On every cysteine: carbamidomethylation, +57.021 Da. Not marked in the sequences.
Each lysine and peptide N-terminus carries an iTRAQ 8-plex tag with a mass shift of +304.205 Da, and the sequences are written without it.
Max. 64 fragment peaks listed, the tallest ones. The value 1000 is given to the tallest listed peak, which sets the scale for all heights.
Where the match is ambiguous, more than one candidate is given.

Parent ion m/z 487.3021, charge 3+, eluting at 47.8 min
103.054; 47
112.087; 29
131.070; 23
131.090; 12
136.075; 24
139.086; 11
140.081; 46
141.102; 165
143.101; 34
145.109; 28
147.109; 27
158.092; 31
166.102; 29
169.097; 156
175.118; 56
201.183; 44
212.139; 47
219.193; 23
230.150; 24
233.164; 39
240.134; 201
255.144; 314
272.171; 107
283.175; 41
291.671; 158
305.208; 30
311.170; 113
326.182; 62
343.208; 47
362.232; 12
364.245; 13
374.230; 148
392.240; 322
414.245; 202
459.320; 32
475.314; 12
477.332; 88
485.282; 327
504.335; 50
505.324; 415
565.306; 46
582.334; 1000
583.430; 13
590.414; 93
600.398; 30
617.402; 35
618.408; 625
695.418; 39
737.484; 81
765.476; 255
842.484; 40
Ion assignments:
175.118  y1 +R
272.171  y2 +P
343.208  y3 +A
414.245  y4 +A
485.282  y5 +A
582.334  y6 +P
291.671  y6++
695.418  y7 +I
842.484  y8 +F
392.240  b1 +S
505.324  b2 +I
618.408  b3 +L
765.476  b4 +F
158.092  y1-NH3
255.144  y2-NH3
326.182  y3-NH3
565.306  y6-NH3
600.398  b3-H2O
364.245  a1
477.332  a2
590.414  a3
737.484  a4
141.102  int. PA-CO
169.097  int. PA
240.134  int. PAA
311.170  int. PAAA
112.087  Imm-R-NH3
Interpretation: SILFIPAAAPR, near certain, 99%
PTMs: only the fixed ones
Formula: C62[13C]7H114N17[15N]O16
Precursor error: -1.4 ppm
Matched intensity: 86%
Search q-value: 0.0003
Neutral mass: 1458.884 Da
Residues whose order the peaks leave open: none

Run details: The enzyme used for digestion was trypsin. Data acquired on Q Exactive.